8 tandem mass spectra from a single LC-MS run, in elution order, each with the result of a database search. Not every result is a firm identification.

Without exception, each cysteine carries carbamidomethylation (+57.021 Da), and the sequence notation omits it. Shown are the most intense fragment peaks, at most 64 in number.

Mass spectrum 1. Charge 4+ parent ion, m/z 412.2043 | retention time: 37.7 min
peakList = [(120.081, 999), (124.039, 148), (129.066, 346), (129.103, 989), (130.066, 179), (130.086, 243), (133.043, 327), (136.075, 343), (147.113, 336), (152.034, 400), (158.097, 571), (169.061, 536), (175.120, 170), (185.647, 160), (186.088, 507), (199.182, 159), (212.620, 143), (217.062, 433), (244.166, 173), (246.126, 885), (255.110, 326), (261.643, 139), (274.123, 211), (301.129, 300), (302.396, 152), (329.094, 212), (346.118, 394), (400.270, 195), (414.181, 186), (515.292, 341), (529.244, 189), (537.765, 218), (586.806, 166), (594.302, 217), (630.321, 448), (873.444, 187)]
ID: GQCIINSN[Deamidated]KDDRPK (more likely than not, 70%); alternatively GQCIIN[Deamidated]SNKDDRPK (less likely, 25%)
Assigned peaks for the first candidate:
ion	m/z
y1-H2O	129.103
b2-NH3	169.061
b2	186.088
y5	630.321
b3	346.118
y4	515.292
y1	147.113
imm C(cam)	133.043
y1-NH3	130.086
y9++	537.765
y10++	594.302
b3-NH3	329.094
y3	400.270
y9-NH3++	529.244
y7	873.444
y2	244.166

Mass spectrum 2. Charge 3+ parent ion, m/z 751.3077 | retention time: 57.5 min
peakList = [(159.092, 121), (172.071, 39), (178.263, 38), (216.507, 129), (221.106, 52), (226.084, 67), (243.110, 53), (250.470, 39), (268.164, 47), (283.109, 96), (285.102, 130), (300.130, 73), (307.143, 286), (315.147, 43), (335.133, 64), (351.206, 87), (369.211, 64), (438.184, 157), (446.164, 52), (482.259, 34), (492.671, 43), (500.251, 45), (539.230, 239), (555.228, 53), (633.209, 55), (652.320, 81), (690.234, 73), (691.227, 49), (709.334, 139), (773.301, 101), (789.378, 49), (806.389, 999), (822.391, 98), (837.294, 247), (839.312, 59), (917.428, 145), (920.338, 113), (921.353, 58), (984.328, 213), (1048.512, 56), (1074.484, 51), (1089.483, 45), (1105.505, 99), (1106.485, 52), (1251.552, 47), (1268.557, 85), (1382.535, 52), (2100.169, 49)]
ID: M[Dioxidation]HSMNGFM[Oxidation]YGNQPGLTMCK (about even, 45%); alternatively MHSM[Dioxidation]NGFM[Oxidation]YGNQPGLTMCK (about even, 40%)
Assigned peaks for the first candidate:
ion	m/z
y7	806.389
y2	307.143
b7	837.294
y4	539.230
b8	984.328
y3	438.184
y8-NH3	917.428
y6	709.334
b8-CH4SO	920.338
y10	1105.505
y11	1268.557
y5	652.320
b6	690.234
int. GNQ	300.130
int. YGN	335.133
int. PGLT	369.211
b5	633.209
int. NQ	243.110
y11-NH3	1251.552
int. PGL	268.164
int. PGLTM	500.251
b8++	492.671
int. NG	172.071

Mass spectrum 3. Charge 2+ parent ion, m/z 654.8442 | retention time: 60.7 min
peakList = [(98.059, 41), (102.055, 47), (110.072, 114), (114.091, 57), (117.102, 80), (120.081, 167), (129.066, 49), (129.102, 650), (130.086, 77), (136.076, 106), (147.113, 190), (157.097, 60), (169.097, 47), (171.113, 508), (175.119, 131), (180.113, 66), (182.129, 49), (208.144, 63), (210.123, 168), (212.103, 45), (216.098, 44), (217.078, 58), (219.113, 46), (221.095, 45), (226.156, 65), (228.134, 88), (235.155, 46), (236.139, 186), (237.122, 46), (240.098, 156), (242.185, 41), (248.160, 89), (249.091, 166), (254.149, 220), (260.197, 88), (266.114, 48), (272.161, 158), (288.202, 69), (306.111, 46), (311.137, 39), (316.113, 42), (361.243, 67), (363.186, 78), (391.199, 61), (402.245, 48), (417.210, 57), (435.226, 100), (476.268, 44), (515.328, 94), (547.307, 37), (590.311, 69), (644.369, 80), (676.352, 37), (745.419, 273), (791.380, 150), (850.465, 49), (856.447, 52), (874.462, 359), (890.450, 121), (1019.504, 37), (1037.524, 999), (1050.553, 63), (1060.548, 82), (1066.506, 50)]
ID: [Acetyl]-TKYETELNLR (about even, 60%); alternatively TK[Acetyl]YETELNLR (less likely, 30%)
Assigned peaks for the first candidate:
ion	m/z
y8	1037.524
y7	874.462
y6	745.419
b2-H2O	254.149
b2	272.161
y1	175.119
imm Y	136.076
b3	435.226
y4	515.328
y5	644.369
y2	288.202
b3-H2O	417.210
y7-H2O	856.447
y3	402.245
imm E	102.055
y8-H2O	1019.504

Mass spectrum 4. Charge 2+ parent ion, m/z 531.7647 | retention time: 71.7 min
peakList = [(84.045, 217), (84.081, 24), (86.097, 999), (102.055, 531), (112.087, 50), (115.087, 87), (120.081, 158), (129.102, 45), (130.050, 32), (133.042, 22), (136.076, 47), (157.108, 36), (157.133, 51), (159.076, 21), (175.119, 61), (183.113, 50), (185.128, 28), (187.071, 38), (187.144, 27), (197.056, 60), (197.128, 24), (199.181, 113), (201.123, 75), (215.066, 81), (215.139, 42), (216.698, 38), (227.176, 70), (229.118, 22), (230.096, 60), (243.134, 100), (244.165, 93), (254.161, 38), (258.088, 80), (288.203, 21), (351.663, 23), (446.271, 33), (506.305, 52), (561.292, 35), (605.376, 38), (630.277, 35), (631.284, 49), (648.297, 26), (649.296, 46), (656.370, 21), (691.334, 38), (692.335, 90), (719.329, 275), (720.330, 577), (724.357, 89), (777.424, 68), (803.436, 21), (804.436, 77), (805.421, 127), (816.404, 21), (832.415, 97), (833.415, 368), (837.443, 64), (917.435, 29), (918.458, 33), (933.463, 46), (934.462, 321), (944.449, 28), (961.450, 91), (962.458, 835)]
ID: [Acetyl]-DGAGDVAFIR (about even, 55%)
Assigned peaks:
ion	m/z
imm L/I	86.097
imm F	120.081
b2	215.066
y7	777.424
y1	175.119
b2-H2O	197.056
y4	506.305
imm R-NH3	112.087
a2	187.071
y5	605.376
y1-H2O	157.108
a1	130.050
y2	288.203

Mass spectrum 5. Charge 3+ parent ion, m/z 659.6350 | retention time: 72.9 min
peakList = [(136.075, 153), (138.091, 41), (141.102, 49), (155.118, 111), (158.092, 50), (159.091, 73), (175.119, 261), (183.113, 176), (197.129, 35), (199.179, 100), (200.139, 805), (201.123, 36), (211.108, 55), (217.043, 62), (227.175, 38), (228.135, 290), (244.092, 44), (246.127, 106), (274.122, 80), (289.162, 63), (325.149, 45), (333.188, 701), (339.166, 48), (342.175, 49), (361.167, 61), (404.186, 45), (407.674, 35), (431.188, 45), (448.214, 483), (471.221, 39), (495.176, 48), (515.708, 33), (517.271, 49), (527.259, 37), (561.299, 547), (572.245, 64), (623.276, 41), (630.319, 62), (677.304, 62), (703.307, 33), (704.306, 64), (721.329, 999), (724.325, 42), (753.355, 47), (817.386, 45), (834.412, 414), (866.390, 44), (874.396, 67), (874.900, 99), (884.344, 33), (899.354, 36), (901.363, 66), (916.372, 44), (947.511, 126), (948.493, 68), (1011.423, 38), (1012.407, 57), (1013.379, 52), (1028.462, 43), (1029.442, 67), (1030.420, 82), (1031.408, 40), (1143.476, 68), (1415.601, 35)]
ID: NLNEKDYELLCLDGTR and an aluminium ion in place of three protons (+23.958 Da), position not fixed by the fragments (highly likely, 90%)
Assigned peaks:
ion	m/z
y6	721.329
a2	200.139
y3	333.188
y5	561.299
y4	448.214
y7	834.412
b2	228.135
y1	175.119
imm Y	136.075
y8	947.511
int. LC-CO	246.127
int. LL-CO	199.179
b8	1030.420
int. LC	274.122
b9	1143.476
b7	901.363
y6-NH3	704.306
b9++	572.245
y6++	361.167
b8-H2O	1012.407
b2-NH3	211.108
b8-NH3	1013.379
y1-NH3	158.092
b3	342.175
b4	495.176
y4-NH3	431.188
y7-NH3	817.386
b3-NH3	325.149
y14-H2O++	866.390
b5	623.276
int. LL	227.175
b8++	515.708
y6-H2O	703.307
b7-NH3	884.344

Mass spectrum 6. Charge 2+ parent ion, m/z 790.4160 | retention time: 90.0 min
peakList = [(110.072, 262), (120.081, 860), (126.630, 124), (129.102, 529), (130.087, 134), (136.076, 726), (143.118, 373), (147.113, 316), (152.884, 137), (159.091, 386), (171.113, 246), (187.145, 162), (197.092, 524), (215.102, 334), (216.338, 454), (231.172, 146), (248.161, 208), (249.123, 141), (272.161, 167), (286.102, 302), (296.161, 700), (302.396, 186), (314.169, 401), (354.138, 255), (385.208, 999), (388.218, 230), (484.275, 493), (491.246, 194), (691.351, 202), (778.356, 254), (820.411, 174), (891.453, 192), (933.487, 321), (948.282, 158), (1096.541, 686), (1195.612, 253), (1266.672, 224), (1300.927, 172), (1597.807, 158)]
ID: [Acetyl]-ATVAVYLESLQDTK (highly likely, 90%)
Theoretical neutral mass: 1578.8141 Da | Precursor error: +2.1 ppm | Intensity explained: 61%
Assigned peaks:
ion	m/z
b4	385.208
imm Y	136.076
b3-H2O	296.161
y9	1096.541
y1-H2O	129.102
b2-H2O	197.092
b5	484.275
b3	314.169
int. VA-CO	143.118
b2	215.102
y8	933.487
y1	147.113
y10	1195.612
int. VA	171.113
y2	248.161
y4	491.246
y7	820.411
int. TVA	272.161
y1-NH3	130.087

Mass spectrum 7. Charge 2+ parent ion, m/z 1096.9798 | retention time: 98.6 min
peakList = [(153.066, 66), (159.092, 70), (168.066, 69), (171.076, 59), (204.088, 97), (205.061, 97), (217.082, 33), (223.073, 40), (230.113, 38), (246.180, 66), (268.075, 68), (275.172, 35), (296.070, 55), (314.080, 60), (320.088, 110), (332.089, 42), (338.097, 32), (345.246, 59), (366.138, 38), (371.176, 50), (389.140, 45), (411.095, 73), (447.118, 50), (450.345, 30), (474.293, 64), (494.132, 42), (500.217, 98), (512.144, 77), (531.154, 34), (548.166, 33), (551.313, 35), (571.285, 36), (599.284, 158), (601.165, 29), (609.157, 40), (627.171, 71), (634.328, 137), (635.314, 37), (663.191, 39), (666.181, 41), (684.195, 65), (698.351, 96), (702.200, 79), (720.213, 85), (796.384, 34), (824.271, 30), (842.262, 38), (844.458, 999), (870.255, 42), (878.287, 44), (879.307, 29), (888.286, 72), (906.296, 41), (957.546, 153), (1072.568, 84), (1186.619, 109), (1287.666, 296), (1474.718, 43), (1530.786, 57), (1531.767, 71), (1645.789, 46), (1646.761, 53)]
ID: [Acetyl]-ECDTDGWTNDIPICEVVK (highly likely, 90%)
Theoretical neutral mass: 2191.9402 Da | Precursor error: +2.2 ppm | Intensity explained: 63%
Assigned peaks:
ion	m/z
y7	844.458
y11	1287.666
int. PICEV	599.284
y8	957.546
y5	634.328
y10	1186.619
int. PICE	500.217
int. PICEVV	698.351
b6	720.213
y9	1072.568
b6-H2O	702.200
b7-H2O	888.286
imm W	159.092
y2	246.180
y4	474.293
b2-H2O	314.080
y3	345.246
y13	1530.786
b3	447.118
int. PIC	371.176
y14	1645.789
b2	332.089
b7	906.296
b5	663.191
b4	548.166
int. DT	217.082

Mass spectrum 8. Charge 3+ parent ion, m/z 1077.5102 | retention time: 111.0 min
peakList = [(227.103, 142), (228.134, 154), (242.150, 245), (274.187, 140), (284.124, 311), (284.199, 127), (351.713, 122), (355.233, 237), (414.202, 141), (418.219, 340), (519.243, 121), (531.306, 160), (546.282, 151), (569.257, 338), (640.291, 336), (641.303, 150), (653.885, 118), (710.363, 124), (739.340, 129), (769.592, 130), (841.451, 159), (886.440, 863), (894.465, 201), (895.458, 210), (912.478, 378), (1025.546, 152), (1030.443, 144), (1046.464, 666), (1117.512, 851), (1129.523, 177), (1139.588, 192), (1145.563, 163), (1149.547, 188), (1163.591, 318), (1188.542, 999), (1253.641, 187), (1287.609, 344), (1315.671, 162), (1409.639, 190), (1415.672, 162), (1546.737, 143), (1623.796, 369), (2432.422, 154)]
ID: QLISGNLDAPEGGLDAMMQVAACPEEIGWR picked at isotope +2 (highly likely, 90%)
Theoretical neutral mass: 3227.5050 Da | Intensity explained: 62%
Assigned peaks:
ion	m/z
y10	1188.542
y7	886.440
y9	1117.512
y8	1046.464
b9	912.478
y11	1287.609
y3	418.219
int. PEGGLD	569.257
int. DAP	284.124
b2	242.150
b3	355.233
b9-NH3	895.458
b9-H2O	894.465
y12	1415.672
y4	531.306
b8	841.451
int. NL	228.134
y13	1546.737
int. PE	227.103

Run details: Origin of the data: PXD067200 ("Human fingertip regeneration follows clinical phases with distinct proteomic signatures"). The sample was taken from Homo sapiens. The sample: material: wound fluid; clinical group: fingertip amputation wound; treatment: silicone finger cap. Digestion was done with trypsin. Spectra from Q Exactive HF.